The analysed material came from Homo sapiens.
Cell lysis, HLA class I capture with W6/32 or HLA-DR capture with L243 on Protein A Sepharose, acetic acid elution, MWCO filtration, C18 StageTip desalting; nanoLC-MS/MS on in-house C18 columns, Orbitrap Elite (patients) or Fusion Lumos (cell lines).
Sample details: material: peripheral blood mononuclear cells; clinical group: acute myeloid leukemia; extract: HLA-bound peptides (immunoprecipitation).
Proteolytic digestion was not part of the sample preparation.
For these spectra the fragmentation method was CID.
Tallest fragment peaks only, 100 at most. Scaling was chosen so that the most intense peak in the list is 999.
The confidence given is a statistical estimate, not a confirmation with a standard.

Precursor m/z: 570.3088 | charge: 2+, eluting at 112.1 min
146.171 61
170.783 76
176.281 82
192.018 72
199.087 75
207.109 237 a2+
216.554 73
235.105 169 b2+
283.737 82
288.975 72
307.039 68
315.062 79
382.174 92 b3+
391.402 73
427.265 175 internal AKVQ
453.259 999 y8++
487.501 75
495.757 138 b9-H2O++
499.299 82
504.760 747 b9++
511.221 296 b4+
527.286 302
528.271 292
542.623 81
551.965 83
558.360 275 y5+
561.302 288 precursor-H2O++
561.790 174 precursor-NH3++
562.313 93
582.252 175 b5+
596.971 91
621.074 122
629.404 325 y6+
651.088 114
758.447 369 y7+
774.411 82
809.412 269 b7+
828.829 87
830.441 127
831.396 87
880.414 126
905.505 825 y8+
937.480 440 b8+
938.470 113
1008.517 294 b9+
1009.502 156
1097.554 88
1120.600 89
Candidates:
#1 SFFEAKVQAI [99%]
Chemical formula: C54H82N12O15
Theoretical neutral mass: 1138.6023 Da
Precursor error: +0.7 ppm
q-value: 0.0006
Protein match: EF-hand domain-containing protein D2 (EFHD2, Q96C19)
Position in protein: 192-201
Organism: Homo sapiens